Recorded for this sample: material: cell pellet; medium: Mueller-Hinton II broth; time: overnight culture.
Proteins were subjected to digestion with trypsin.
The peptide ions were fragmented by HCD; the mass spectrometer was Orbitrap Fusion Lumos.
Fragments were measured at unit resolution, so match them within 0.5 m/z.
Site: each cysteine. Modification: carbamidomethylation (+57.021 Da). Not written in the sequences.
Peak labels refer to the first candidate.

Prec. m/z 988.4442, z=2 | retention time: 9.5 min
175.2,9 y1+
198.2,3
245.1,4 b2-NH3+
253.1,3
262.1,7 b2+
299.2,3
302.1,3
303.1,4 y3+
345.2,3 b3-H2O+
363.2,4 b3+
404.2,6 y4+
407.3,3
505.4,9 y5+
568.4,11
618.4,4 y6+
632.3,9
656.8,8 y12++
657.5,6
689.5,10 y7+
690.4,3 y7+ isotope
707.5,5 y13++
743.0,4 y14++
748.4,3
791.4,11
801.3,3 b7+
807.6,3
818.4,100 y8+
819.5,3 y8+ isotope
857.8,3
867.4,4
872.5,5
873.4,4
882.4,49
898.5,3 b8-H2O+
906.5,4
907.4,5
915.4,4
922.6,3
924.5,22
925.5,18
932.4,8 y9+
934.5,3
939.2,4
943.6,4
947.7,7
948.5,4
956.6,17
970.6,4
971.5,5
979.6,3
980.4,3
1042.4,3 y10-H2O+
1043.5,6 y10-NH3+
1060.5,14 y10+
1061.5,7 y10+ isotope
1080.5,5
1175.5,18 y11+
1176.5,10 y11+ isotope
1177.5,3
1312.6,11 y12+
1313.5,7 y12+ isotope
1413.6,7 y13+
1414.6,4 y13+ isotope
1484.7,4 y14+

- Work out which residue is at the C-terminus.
  Arginine [R].

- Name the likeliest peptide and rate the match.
  #1 M[+15.9949]NTEATHDQNEALTTGAR: secure